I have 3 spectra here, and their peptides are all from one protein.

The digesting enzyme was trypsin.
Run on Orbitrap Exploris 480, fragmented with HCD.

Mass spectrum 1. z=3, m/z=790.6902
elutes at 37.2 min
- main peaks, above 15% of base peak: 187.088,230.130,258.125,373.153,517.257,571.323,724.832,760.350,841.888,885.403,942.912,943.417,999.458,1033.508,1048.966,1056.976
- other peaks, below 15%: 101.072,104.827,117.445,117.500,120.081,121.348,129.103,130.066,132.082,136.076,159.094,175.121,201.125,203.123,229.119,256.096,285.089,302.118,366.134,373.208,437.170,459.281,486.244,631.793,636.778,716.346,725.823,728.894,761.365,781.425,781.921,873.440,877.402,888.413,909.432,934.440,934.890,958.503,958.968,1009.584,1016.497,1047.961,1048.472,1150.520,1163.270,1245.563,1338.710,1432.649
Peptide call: AWDLDSYAWNDGAWMEQRR
Confidence: 0.99
Explained peaks: 175.121 y1, 459.281 y3, 1033.508 y8, 517.257 y8 2+, 631.793 y10 2+, 724.832 y11 2+, 760.350 y12 2+, 841.888 y13 2+, 885.403 y14 2+, 942.912 y15 2+, 999.458 y16 2+, 1056.976 y17 2+, 258.125 b2, 373.153 b3, 486.244 b4, 888.413 y6-NH3, 1245.563 y10-NH3, 1047.961 y17-H2O 2+, 230.130 a2, 201.125 int DL-CO, 229.119 int DL, 302.118 int WD, 366.134 int DSY, 437.170 int DSYA, 101.072 imm(Q), 136.076 imm(Y), 159.094 imm(W), 943.417 y15 2+ M+1

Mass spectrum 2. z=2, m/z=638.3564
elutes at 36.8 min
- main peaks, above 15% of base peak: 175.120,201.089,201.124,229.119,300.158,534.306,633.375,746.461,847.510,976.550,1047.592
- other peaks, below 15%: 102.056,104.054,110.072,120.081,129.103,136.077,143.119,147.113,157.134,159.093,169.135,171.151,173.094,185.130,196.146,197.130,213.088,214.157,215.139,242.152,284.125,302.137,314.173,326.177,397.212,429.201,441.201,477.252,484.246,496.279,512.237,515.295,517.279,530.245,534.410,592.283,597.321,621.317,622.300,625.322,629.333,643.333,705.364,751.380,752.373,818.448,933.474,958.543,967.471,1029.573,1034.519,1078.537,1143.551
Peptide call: DLAETLVPYVR
Confidence: 0.99
Explained peaks: 175.120 y1, 534.306 y4, 633.375 y5, 746.461 y6, 847.510 y7, 976.550 y8, 1047.592 y9, 229.119 b2, 300.158 b3, 429.201 b4, 530.245 b5, 643.333 b6, 517.279 y4-NH3, 958.543 y8-H2O, 1029.573 y9-H2O, 515.295 y9-H2O 2+, 512.237 b5-H2O, 625.322 b6-H2O, 201.124 a2, 157.134 int LA-CO, 169.135 int VP-CO, 173.094 int AE-CO, 185.130 int LA, 197.130 int VP, 201.089 int AE, 215.139 int TL, 284.125 int AET-H2O, 302.137 int AET, 314.173 int LAE, 102.056 imm(E), 136.077 imm(Y)
Looks chimeric with: QITDLLDAAGMK (2+), giving 147.113 y1, 242.152 b2, 477.252 y5, 592.283 y6, 705.364 y7, 818.448 y8, 933.474 y9, 1034.519 y10

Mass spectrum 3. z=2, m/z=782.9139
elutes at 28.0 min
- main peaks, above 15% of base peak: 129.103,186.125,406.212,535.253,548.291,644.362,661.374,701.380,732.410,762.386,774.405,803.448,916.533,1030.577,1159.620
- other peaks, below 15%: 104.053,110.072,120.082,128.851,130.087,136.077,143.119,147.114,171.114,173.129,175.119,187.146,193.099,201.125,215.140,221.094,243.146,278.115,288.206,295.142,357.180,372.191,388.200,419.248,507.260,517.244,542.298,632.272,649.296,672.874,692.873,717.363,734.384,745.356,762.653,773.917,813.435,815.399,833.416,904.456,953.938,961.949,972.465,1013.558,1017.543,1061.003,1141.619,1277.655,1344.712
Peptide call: YGGKENIAAIEMLR
Confidence: 0.99
Explained peaks: 175.119 y1, 288.206 y2, 419.248 y3, 548.291 y4, 661.374 y5, 732.410 y6, 803.448 y7, 916.533 y8, 1030.577 y9, 1159.620 y10, 644.362 y11 2+, 672.874 y12 2+, 701.380 y13 2+, 221.094 b2, 278.115 b3, 406.212 b4, 535.253 b5, 649.296 b6, 762.386 b7, 833.416 b8, 904.456 b9, 1017.543 b10, 1013.558 y9-NH3, 1141.619 y10-H2O, 692.873 y13-NH3 2+, 388.200 b4-H2O, 517.244 b5-H2O, 632.272 b6-NH3, 745.356 b7-NH3, 815.399 b8-H2O, 193.099 a2, 507.260 a5, 734.384 a7, 773.917 precursor-H2O 2+, 774.405 precursor-NH3 2+, 186.125 int GK, 243.146 int GGK, 357.180 int ENI, 372.191 int KEN, 104.053 imm(M), 136.077 imm(Y)

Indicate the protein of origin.
1,4-alpha-glucan branching enzyme GlgB (glgB, A0A4V0YQW5, Solidesulfovibrio carbinolicus).

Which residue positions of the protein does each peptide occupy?
AWDLDSYAWNDGAWMEQRR (132-150), DLAETLVPYVR (185-195), YGGKENIAAIEMLR (345-358).

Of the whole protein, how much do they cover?
The sequence coverage is 44 of 643 residues, equal to 7%.